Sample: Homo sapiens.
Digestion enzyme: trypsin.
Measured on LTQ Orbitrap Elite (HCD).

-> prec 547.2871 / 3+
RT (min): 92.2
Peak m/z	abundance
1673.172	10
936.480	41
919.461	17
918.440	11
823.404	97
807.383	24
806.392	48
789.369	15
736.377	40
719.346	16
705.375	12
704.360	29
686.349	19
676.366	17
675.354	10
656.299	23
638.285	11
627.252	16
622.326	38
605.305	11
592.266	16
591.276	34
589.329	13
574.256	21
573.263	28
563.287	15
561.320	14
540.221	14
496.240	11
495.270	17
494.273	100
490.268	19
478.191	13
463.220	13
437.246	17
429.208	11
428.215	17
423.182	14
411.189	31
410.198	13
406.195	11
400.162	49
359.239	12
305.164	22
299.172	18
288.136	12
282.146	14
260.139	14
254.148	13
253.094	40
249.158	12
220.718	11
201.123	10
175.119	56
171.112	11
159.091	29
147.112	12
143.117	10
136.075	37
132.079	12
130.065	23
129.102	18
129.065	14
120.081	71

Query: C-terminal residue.
Arginine (R).

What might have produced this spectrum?
QGIEYILSNQGYVR
Estimated confidence: 99%

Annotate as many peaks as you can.
175.12 = y1 | 437.25 = y3 | 494.27 = y4 | 622.33 = y5 | 736.38 = y6 | 823.40 = y7 | 936.48 = y8 | 299.17 = b3 | 428.22 = b4 | 591.28 = b5 | 704.36 = b6 | 605.31 = y5-NH3 | 719.35 = y6-NH3 | 806.39 = y7-NH3 | 919.46 = y8-NH3 | 282.15 = b3-NH3 | 410.20 = b4-H2O | 411.19 = b4-NH3 | 573.26 = b5-H2O | 574.26 = b5-NH3 | 686.35 = b6-H2O | 676.37 = a6 | 143.12 = int(GI-CO) | 171.11 = int(GI) | 201.12 = int(LS) | 406.20 = int(IEY) | 463.22 = int(GIEY) | 136.08 = imm Y

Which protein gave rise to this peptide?
Inverted formin-2 (INF2, Q27J81), residues 113 to 126.

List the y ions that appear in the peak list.
y1, y3, y4, y5, y6, y7 and y8.

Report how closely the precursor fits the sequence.
+1.8 ppm, based on a calculated m/z of 547.2861.

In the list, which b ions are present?
b3, b4, b5 and b6.